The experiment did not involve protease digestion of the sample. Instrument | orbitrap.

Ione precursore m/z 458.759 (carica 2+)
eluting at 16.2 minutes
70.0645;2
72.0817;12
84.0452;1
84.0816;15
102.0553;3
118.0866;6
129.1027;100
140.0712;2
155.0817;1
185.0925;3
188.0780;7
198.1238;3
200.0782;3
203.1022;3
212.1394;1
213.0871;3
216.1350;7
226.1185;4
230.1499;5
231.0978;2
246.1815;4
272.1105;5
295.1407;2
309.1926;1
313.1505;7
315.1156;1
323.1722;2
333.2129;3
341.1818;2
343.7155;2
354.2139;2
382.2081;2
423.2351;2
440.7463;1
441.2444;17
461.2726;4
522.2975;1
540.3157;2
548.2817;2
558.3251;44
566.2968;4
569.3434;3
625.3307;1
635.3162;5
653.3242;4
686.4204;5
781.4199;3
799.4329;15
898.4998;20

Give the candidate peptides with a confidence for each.
1. ETKPGASKV	high

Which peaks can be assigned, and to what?
70.0645 -> imm P | 72.0817 -> imm V | 84.0452 -> imm E-18 | 84.0816 -> imm K-17 | 102.0553 -> a1 | 118.0866 -> y1 | 203.1022 -> a2 | 213.0871 -> b2-18 | 226.1185 -> internal PGA | 231.0978 -> b2 | 246.1815 -> y2 | 313.1505 -> internal PGAS | 333.2129 -> y3 | 341.1818 -> b3-18 | 343.7155 -> y7^2 | 354.2139 -> internal KPGA | 441.2444 -> internal PGASK | 461.2726 -> y5 | 540.3157 -> y6-18 | 558.3251 -> y6 | 566.2968 -> b6-18 | 653.3242 -> b7-18 | 686.4204 -> y7 | 781.4199 -> b8-18 | 799.4329 -> b8